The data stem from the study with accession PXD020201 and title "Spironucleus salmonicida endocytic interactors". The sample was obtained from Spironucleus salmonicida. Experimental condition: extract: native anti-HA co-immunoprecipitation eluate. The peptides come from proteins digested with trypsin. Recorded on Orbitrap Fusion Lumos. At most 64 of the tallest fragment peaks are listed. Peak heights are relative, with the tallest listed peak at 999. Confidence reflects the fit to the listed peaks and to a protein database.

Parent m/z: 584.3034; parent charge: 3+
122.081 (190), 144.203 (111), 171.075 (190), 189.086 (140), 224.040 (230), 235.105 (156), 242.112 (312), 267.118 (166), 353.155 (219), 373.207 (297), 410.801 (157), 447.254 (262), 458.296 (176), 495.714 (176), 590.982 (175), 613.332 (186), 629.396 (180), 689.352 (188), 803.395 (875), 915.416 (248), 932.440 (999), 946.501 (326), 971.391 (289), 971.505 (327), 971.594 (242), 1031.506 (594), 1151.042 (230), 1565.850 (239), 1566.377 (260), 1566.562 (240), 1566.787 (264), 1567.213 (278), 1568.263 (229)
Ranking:
- STALIYAVENNQSAAAK (confidence 0.90)
PTMs: none | Monoisotopic mass: 1749.8897 Da | Explained intensity: 47% | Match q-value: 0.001 | Stretches of unproven order: S1-T2, A3-L4, I5-A7, N11-Q12, S13-K17
Assigned peaks:
122.081 190 ?
144.203 111 ?
171.075 190 b2-H2O
189.086 140 b2
224.040 230 ?
235.105 156 int YA
242.112 312 b3-H2O
267.118 166 ?
353.155 219 ?
373.207 297 b4
410.801 157 ?
447.254 262 y5
458.296 176 ?
495.714 176 ?
590.982 175 ?
613.332 186 ?
629.396 180 ?
689.352 188 y7
803.395 875 y8
915.416 248 y9-NH3
932.440 999 y9
946.501 326 ?
971.391 289 ?
971.505 327 ?
971.594 242 ?
1031.506 594 y10
1151.042 230 ?
1565.850 239 ?
1566.377 260 ?
1566.562 240 ?
1566.787 264 ?
1567.213 278 ?
1568.263 229 ?